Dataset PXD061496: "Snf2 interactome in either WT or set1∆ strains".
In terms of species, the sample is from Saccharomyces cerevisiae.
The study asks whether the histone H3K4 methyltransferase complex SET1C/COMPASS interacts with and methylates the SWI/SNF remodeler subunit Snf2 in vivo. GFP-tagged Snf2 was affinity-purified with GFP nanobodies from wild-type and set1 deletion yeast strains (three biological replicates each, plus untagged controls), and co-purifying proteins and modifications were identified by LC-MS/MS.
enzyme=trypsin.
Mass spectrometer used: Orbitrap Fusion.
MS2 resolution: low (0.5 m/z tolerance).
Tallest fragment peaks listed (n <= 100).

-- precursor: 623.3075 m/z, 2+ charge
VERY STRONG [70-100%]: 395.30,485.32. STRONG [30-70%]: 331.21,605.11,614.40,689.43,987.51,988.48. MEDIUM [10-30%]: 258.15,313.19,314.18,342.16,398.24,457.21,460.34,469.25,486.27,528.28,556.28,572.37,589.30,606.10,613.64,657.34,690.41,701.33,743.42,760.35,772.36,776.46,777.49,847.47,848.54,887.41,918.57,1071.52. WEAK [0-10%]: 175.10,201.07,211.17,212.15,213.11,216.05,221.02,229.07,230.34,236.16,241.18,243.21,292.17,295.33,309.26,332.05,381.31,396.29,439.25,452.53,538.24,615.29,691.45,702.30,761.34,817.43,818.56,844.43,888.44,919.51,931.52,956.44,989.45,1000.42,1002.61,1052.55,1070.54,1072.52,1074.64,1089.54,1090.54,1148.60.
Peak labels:
m/z 175.10: y1
m/z 201.07: a2
m/z 211.17: b2-H2O
m/z 229.07: b2
m/z 313.19: y2-H2O
m/z 331.21: y2
m/z 342.16: b3
m/z 395.30: y6 2+
m/z 439.25: b4-H2O
m/z 457.21: b4
m/z 460.34: y3
m/z 528.28: b5
m/z 572.37: y4-NH3
m/z 589.30: y4
m/z 614.40: precursor-H2O 2+
m/z 657.34: b6
m/z 701.33: y5-NH3
m/z 702.30: y5-NH3 M+1
m/z 772.36: y6-NH3
m/z 887.41: y7-NH3 or a8
m/z 1000.42: y8-NH3
m/z 1071.52: b9
m/z 1072.52: b9 M+1
Proposed peptide: (+27.99)-SLLDAEEERR
Assignment confidence: 80%
Competing matches: S(+27.99)LLDAEEERR (5%)
The doubt is over which residue is modified.
Observed mass: 1244.600 Da